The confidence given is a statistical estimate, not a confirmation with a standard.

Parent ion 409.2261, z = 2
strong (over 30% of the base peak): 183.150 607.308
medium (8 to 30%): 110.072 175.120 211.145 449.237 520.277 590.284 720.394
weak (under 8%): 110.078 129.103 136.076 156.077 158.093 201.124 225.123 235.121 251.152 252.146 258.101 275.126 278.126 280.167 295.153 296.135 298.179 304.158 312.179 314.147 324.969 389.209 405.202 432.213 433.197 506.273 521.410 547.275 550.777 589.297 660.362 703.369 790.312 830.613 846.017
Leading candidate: PISAHHR
Assignment confidence: 0.99
Modifications: none; Molecular formula: C35H56N14O9; Backbone bonds with an ion: 6 of 6; Species: Homo sapiens
Explained peaks: {"175.120": "y1", "312.179": "y2", "449.237": "y3", "520.277": "y4", "607.308": "y5", "304.158": "y5^2+", "720.394": "y6", "211.145": "b2", "298.179": "b3", "506.273": "b5", "158.093": "y1-NH3", "295.153": "y2-NH3", "432.213": "y3-NH3", "589.297": "y5-H2O", "590.284": "y5-NH3", "703.369": "y6-NH3", "280.167": "b3-H2O", "183.150": "a2", "201.124": "int. IS", "275.126": "int. HH", "278.126": "int. SAH-H2O", "296.135": "int. SAH", "433.197": "int. SAHH", "110.072": "imm. H"}

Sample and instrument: Material from Homo sapiens was analysed. The method of fragmentation was HCD.